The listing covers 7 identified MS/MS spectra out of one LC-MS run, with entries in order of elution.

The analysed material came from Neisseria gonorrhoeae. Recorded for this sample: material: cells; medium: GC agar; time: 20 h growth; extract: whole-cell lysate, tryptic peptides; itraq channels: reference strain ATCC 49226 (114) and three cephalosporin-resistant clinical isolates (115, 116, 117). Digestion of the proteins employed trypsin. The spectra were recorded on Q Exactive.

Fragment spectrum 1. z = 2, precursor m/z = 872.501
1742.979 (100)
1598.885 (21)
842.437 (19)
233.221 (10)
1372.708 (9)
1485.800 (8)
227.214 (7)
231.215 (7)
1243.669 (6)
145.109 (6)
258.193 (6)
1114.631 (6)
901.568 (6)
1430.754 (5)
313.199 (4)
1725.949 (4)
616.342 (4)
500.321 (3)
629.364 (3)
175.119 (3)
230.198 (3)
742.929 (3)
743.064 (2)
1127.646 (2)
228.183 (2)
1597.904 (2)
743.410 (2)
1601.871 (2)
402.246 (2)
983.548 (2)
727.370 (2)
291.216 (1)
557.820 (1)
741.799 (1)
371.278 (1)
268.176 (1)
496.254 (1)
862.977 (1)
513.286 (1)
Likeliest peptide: (itraq4)-LIEEK(itraq4)PELAQER selected as M+1
Certainty: 99%
Measured neutral mass: 1742.987 Da (M+1 peak)
Order not shown by the fragments: P6-E7, L8-E11
Assignments:
145.109 → cleaved tag
175.119 → y(1)
230.198 → a(1)
258.193 → b(1)
371.278 → b(2)
500.321 → b(3)
557.820 → y(8)²⁺
616.342 → y(5)
629.364 → b(4)
727.370 → y(6)-H2O
743.410 → y(11)²⁺
842.437 → y(7)
901.568 → b(5)
1114.631 → y(8)
1127.646 → b(7)
1243.669 → y(9)
1372.708 → y(10)
1485.800 → y(11)
1742.979 → precursor

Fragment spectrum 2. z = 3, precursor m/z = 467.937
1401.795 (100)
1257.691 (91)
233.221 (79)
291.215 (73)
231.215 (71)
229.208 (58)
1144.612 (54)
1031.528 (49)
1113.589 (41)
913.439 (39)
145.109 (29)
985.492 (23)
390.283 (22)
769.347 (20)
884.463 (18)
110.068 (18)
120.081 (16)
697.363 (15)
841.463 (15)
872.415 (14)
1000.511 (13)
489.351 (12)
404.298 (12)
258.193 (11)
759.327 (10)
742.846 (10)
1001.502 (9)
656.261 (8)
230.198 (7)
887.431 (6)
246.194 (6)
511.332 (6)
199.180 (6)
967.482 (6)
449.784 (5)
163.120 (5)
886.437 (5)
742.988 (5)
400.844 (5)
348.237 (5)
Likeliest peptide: (itraq4)-LLFGSNDVVK(itraq4) plus a sodium ion in place of a proton (+21.982 Da), site not determined
Certainty: 90%
Measured neutral mass: 1400.789 Da
Assignments:
120.081 → immonium F
145.109 → cleaved tag
230.198 → a(1)
258.193 → b(1)
291.215 → y(1)
390.283 → y(2)
489.351 → y(3)
884.463 → y(7)
1031.528 → y(8)
1144.612 → y(9)
1401.795 → precursor

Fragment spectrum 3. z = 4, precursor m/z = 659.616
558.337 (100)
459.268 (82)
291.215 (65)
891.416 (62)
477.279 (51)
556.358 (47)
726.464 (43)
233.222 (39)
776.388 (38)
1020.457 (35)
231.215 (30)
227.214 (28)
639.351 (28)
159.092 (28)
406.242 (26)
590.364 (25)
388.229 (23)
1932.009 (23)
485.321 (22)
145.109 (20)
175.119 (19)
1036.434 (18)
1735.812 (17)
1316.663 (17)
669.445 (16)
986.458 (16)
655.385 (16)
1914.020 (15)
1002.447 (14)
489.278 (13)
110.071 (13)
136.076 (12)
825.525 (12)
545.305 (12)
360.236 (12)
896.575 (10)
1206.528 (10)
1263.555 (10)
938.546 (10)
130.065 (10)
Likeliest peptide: (itraq4)-LLNALGVAPDLHADGTGGDILADK(itraq4) selected as M+1
Certainty: 90%
Measured neutral mass: 2634.435 Da (M+1 peak)
Order not shown by the fragments: L1-N3, P9-D19
Assignments:
110.071 → immonium H
145.109 → cleaved tag
291.215 → y(1)
388.229 → y(2)-H2O
406.242 → y(2)
459.268 → y(3)-H2O
477.279 → y(3)
485.321 → b(3)
556.358 → b(4)
590.364 → y(4)
669.445 → b(5)
726.464 → b(6)
825.525 → b(7)
896.575 → b(8)
1932.009 → b(19)

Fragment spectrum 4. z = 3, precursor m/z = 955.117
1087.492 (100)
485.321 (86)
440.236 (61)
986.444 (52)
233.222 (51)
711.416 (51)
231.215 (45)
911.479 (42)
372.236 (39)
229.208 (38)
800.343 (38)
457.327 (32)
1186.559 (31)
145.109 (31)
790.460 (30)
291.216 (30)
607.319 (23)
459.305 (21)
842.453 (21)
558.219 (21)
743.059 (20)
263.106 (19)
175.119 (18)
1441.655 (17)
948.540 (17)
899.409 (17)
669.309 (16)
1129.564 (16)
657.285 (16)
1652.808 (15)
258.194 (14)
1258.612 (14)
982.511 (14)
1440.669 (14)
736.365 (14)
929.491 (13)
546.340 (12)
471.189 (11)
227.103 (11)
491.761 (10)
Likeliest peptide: (itraq4)-INLPEMSAEEVGNM(ox)VTSVMNDHQR selected as M+2
Certainty: 95%
Measured neutral mass: 2862.329 Da (M+2 peak)
Order not shown by the fragments: P4-E5, A8-E9, V11-M14, N20-D21, H22-Q23
Assignments:
145.109 → cleaved tag
175.119 → y(1)
227.103 → internal PE
258.194 → b(1)
372.236 → b(2)
440.236 → y(3)
457.327 → a(3)
485.321 → b(3)
669.309 → y(5)
711.416 → b(5)
800.343 → y(6)
842.453 → b(6)
899.409 → y(7)
911.479 → b(7)-H2O
929.491 → b(7)
982.511 → b(8)-H2O
986.444 → y(8)
1087.492 → y(9)
1129.564 → b(9)
1186.559 → y(10)
1258.612 → b(10)
1440.669 → y(13)-CH4SO

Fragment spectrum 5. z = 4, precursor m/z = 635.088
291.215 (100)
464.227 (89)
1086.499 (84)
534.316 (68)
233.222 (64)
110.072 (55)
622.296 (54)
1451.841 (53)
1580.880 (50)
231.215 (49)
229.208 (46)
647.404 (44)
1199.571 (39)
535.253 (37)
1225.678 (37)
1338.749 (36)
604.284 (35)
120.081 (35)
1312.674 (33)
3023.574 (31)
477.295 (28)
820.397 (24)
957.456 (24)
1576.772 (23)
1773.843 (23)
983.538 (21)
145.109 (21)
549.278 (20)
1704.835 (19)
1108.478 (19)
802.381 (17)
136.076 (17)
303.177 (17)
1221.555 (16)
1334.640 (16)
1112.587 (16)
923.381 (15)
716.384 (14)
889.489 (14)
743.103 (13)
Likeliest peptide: (itraq4)-GFDASPTHELLIEQSVLGWK(itraq4) plus a sodium ion in place of a proton (+21.982 Da), site not determined
Certainty: 90%
Measured neutral mass: 2536.323 Da
Assignments:
110.072 → immonium H
120.081 → immonium F
145.109 → cleaved tag
291.215 → y(1)
464.227 → b(3)
477.295 → y(2)
534.316 → y(3)
604.284 → b(5)-H2O
622.296 → b(5)
647.404 → y(4)
802.381 → b(7)-H2O
820.397 → b(7)
957.456 → b(8)
1086.499 → b(9)
1112.587 → y(8)
1199.571 → b(10)
1225.678 → y(9)
1312.674 → b(11)
1338.749 → y(10)
1451.841 → y(11)
1576.772 → b(13)
1580.880 → y(12)
1704.835 → b(14)
1773.843 → b(15)-H2O

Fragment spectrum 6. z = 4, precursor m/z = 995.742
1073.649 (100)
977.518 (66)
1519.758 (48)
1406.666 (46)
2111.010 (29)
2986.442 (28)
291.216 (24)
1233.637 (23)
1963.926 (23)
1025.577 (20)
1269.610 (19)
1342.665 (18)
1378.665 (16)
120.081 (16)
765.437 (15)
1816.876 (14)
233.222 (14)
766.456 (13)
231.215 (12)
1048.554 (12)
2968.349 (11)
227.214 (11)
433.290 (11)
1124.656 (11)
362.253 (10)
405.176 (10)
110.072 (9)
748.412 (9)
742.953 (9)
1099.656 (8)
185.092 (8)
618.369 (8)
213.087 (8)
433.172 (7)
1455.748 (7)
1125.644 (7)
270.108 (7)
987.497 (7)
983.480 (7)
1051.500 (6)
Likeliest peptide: (itraq4)-M(ox)K(itraq4)EENDFAHIPEAFFFTSSNVGGAAPDFGQAAK(itraq4) selected as M+1
Certainty: 85%
Measured neutral mass: 3978.939 Da (M+1 peak)
Order not shown by the fragments: M1-D6, F7-A8, P11-A13, F16-V21, G22-A24, P26-D27, G29-Q30
Assignments:
110.072 → immonium H
120.081 → immonium F
185.092 → internal PD-CO
213.087 → internal PD
291.216 → y(1)
362.253 → y(2)
433.290 → y(3)
618.369 → y(5)
748.412 → y(6)-NH3
765.437 → y(6)
977.518 → y(8)
987.497 → b(6)-CH4SO
1048.554 → y(9)
1051.500 → b(6)
1233.637 → y(12)
1269.610 → b(8)
1342.665 → b(9)-CH4SO
1378.665 → a(9)
1406.666 → b(9)
1455.748 → b(10)-CH4SO
1519.758 → b(10)
1816.876 → b(13)
2111.010 → b(15)

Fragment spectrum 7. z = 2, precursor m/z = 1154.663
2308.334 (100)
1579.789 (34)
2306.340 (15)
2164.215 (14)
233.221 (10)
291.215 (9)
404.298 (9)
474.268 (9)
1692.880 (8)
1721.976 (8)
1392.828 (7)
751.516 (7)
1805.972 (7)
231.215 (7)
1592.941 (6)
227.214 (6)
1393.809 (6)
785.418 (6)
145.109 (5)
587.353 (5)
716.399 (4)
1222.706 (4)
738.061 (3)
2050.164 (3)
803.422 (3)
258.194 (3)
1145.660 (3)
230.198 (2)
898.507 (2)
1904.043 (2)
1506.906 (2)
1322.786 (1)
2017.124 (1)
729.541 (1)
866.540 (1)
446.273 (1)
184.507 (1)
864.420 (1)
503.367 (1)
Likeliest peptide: (itraq4)-LSELESIAVNEIDILVLK(itraq4) with a sodium ion in place of a proton (+21.982 Da) (unlocalised)
Certainty: 90%
Measured neutral mass: 2307.311 Da
Assignments:
145.109 → cleaved tag
230.198 → a(1)
258.194 → b(1)
291.215 → y(1)
404.298 → y(2)
446.273 → a(3)
474.268 → b(3)
503.367 → y(3)
587.353 → b(4)
716.399 → b(5)
729.541 → y(5)
785.418 → b(6)-H2O
803.422 → b(6)
866.540 → y(6)
898.507 → b(7)-H2O
1145.660 → precursor-H2O²⁺
1222.706 → y(9)
1392.828 → y(11)
1579.789 → b(13)
1592.941 → y(13)
1692.880 → b(14)
1721.976 → y(14)
1805.972 → b(15)
2308.334 → precursor